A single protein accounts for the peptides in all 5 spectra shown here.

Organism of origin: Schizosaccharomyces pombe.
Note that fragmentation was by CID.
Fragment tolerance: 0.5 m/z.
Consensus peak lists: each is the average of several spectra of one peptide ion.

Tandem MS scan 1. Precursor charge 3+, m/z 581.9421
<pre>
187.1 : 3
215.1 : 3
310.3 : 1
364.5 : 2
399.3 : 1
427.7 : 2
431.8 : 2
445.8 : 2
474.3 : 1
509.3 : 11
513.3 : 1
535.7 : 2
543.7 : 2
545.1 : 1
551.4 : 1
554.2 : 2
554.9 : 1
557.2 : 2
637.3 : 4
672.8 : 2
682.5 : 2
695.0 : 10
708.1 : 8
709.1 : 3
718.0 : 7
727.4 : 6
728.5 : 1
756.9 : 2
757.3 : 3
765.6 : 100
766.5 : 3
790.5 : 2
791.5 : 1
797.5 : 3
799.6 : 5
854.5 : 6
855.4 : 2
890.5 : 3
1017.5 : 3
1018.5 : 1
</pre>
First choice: DVDARVAYGC(cam)QQAYK
Reliability: 99%
Peak annotations:
<pre>
187.1 : 3 <a2>
215.1 : 3 <b2>
310.3 : 1 <?>
364.5 : 2 <?>
399.3 : 1 <?>
427.7 : 2 <?>
431.8 : 2 <?>
445.8 : 2 <b8++>
474.3 : 1 <?>
509.3 : 11 <y4>
513.3 : 1 <?>
535.7 : 2 <?>
543.7 : 2 <?>
545.1 : 1 <?>
551.4 : 1 <?>
554.2 : 2 <b10++>
554.9 : 1 <?>
557.2 : 2 <?>
637.3 : 4 <y5>
672.8 : 2 <?>
682.5 : 2 <b12++>
695.0 : 10 <?>
708.1 : 8 <y12++>
709.1 : 3 <?>
718.0 : 7 <b13++>
727.4 : 6 <b7>
728.5 : 1 <b7 13C>
756.9 : 2 <?>
757.3 : 3 <?>
765.6 : 100 <y13++>
766.5 : 3 <?>
790.5 : 2 <?>
791.5 : 1 <?>
797.5 : 3 <y6>
799.6 : 5 <b14++>
854.5 : 6 <y7>
855.4 : 2 <y7 13C>
890.5 : 3 <b8>
1017.5 : 3 <y8>
1018.5 : 1 <y8 13C>
</pre>

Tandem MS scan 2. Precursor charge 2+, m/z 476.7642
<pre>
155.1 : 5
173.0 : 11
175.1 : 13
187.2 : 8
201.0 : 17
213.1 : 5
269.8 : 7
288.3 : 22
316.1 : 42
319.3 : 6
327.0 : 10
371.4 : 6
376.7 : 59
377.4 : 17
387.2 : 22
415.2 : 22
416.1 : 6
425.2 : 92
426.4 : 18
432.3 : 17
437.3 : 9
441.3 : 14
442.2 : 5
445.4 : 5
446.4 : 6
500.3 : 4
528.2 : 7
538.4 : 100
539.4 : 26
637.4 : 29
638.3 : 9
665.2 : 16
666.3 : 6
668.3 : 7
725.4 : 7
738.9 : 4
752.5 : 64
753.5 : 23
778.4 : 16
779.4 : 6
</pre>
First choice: AEDVIHIR
Reliability: 99%
Peak annotations:
<pre>
155.1 : 5 <?>
173.0 : 11 <a2>
175.1 : 13 <y1>
187.2 : 8 <?>
201.0 : 17 <b2>
213.1 : 5 <?>
269.8 : 7 <y4++>
288.3 : 22 <y2>
316.1 : 42 <b3>
319.3 : 6 <y5++>
327.0 : 10 <?>
371.4 : 6 <?>
376.7 : 59 <y6++>
377.4 : 17 <?>
387.2 : 22 <a4>
415.2 : 22 <b4>
416.1 : 6 <b4 13C>
425.2 : 92 <y3>
426.4 : 18 <y3 13C>
432.3 : 17 <y7-H2O++>
437.3 : 9 <?>
441.3 : 14 <y7++>
442.2 : 5 <?>
445.4 : 5 <?>
446.4 : 6 <?>
500.3 : 4 <a5>
528.2 : 7 <b5>
538.4 : 100 <y4>
539.4 : 26 <y4 13C>
637.4 : 29 <y5>
638.3 : 9 <y5 13C>
665.2 : 16 <b6>
666.3 : 6 <b6 13C>
668.3 : 7 <?>
725.4 : 7 <?>
738.9 : 4 <?>
752.5 : 64 <y6>
753.5 : 23 <y6 13C>
778.4 : 16 <b7>
779.4 : 6 <b7 13C>
</pre>

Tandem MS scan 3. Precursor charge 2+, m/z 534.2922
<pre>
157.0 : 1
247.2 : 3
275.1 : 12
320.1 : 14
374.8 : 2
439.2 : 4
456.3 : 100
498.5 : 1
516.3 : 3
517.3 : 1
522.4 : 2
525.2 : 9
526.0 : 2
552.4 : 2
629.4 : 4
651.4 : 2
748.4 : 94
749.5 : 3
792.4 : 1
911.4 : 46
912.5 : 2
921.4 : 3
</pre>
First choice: GVYPVIYEK
Reliability: 99%
Peak annotations:
<pre>
157.0 : 1 <b2>
247.2 : 3 <?>
275.1 : 12 <?>
320.1 : 14 <b3>
374.8 : 2 <y6++>
439.2 : 4 <y3>
456.3 : 100 <y7++>
498.5 : 1 <?>
516.3 : 3 <b5>
517.3 : 1 <b5 13C>
522.4 : 2 <?>
525.2 : 9 <precursor-H2O++>
526.0 : 2 <?>
552.4 : 2 <?>
629.4 : 4 <b6>
651.4 : 2 <y5>
748.4 : 94 <y6>
749.5 : 3 <y6 13C>
792.4 : 1 <b7>
911.4 : 46 <y7>
912.5 : 2 <y7 13C>
921.4 : 3 <b8>
</pre>

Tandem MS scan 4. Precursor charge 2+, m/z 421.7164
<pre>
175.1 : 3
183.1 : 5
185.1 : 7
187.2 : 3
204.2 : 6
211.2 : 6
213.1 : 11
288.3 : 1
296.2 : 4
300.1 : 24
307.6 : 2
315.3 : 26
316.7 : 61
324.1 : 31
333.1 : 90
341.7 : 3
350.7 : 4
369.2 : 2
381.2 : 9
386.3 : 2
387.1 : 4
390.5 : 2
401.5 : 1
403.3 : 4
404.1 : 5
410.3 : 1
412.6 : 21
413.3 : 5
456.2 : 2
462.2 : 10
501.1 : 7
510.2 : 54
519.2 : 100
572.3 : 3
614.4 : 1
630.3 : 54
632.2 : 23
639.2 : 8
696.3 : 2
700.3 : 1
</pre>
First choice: E(pyro)VLGEEGK
Reliability: 99%
Peak annotations:
<pre>
175.1 : 3 <?>
183.1 : 5 <a2>
185.1 : 7 <?>
187.2 : 3 <?>
204.2 : 6 <y2>
211.2 : 6 <b2>
213.1 : 11 <?>
288.3 : 1 <?>
296.2 : 4 <a3>
300.1 : 24 <?>
307.6 : 2 <?>
315.3 : 26 <?>
316.7 : 61 <y6++>
324.1 : 31 <b3>
333.1 : 90 <y3>
341.7 : 3 <?>
350.7 : 4 <?>
369.2 : 2 <?>
381.2 : 9 <b4>
386.3 : 2 <?>
387.1 : 4 <?>
390.5 : 2 <?>
401.5 : 1 <?>
403.3 : 4 <?>
404.1 : 5 <?>
410.3 : 1 <?>
412.6 : 21 <precursor-H2O++>
413.3 : 5 <?>
456.2 : 2 <?>
462.2 : 10 <y4>
501.1 : 7 <y5-H2O>
510.2 : 54 <b5>
519.2 : 100 <y5>
572.3 : 3 <?>
614.4 : 1 <?>
630.3 : 54 <?>
632.2 : 23 <y6>
639.2 : 8 <b6>
696.3 : 2 <b7>
700.3 : 1 <?>
</pre>

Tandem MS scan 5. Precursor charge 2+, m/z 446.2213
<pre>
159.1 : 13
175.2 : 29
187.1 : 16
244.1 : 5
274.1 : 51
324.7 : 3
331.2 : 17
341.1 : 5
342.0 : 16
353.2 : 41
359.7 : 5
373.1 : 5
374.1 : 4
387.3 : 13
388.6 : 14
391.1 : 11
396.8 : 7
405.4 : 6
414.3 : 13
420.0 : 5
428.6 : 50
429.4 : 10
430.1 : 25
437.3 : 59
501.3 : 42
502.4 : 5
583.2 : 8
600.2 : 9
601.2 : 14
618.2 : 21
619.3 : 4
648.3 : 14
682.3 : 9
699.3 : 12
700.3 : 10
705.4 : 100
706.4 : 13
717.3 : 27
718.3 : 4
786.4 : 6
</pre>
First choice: DAGM(ox)NIVR
Reliability: 99%
Peak annotations:
<pre>
159.1 : 13 <a2>
175.2 : 29 <y1>
187.1 : 16 <b2>
244.1 : 5 <b3>
274.1 : 51 <y2>
324.7 : 3 <y5++>
331.2 : 17 <?>
341.1 : 5 <?>
342.0 : 16 <?>
353.2 : 41 <y6++>
359.7 : 5 <?>
373.1 : 5 <b4-H2O>
374.1 : 4 <?>
387.3 : 13 <y3>
388.6 : 14 <y7++>
391.1 : 11 <b4>
396.8 : 7 <?>
405.4 : 6 <?>
414.3 : 13 <?>
420.0 : 5 <?>
428.6 : 50 <?>
429.4 : 10 <?>
430.1 : 25 <?>
437.3 : 59 <precursor-H2O++>
501.3 : 42 <y4>
502.4 : 5 <y4 13C>
583.2 : 8 <?>
600.2 : 9 <b6-H2O>
601.2 : 14 <b6-NH3>
618.2 : 21 <b6>
619.3 : 4 <b6 13C>
648.3 : 14 <y5>
682.3 : 9 <?>
699.3 : 12 <b7-H2O>
700.3 : 10 <?>
705.4 : 100 <y6>
706.4 : 13 <y6 13C>
717.3 : 27 <b7>
718.3 : 4 <b7 13C>
786.4 : 6 <?>
</pre>

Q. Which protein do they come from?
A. Pyruvate kinase (pyk1, Q10208).

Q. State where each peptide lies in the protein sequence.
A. DAGMNIVR (49-56), AEDVIHIR (225-232), EVLGEEGK (233-240), GVYPVIYEK (446-454), DVDARVAYGCQQAYK (463-477).

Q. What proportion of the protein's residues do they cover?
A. That is 48 of 509 residues, so 9%.